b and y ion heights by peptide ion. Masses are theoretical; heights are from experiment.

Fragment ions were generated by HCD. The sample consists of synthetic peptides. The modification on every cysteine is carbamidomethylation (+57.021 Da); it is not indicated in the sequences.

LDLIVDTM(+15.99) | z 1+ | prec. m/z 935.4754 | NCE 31
166.053 16 y1
229.118 19 b2
267.101 31 y2
342.202 100 b3
382.128 9 y3
455.286 24 b4
481.196 12 y4
554.355 4 b5
770.429 2 b7

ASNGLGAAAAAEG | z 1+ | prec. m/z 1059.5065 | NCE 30
330.141 55 b4
347.156 13 y4
443.225 35 b5
489.230 11 y6
500.246 76 b6
571.283 63 b7
642.321 87 b8
713.358 100 b9
784.395 61 b10
855.432 32 b11

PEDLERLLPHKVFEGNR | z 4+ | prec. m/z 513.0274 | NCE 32
175.119 15 y1
227.103 14 b2
311.651 2 y5++
342.130 9 b3
346.183 21 y3
361.185 2 y6++
361.861 1 y9+++
370.682 6 b6++
425.233 29 y7++
427.224 13 b7++
443.582 83 b11+++
475.226 23 y4
476.605 53 b12+++
483.766 17 b8++
489.284 4 y12+++
493.762 4 y8++
525.628 4 b13+++
532.293 13 b9++
542.288 16 y9++
568.642 3 b14+++
569.993 11 y14+++
587.649 4 b15+++
598.830 3 y10++
600.822 11 b10++
608.336 44 y15+++
622.294 100 y5
625.664 2 b16+++
651.350 72 y16+++
655.372 9 y11++
664.870 7 b11++
721.363 70 y6
849.458 10 y7
853.441 3 b7
966.525 10 b8
986.517 1 y8

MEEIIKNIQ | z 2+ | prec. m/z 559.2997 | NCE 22
147.076 65 y1
260.160 10 y2
261.090 83 b2
374.203 4 y3
390.133 58 b3
429.258 6 y7++
429.723 2 b7++
493.779 7 y8++
502.298 41 y4
503.217 35 b4
615.382 76 y5
728.466 44 y6
744.396 5 b6
857.509 100 y7
971.523 59 b8
986.552 22 y8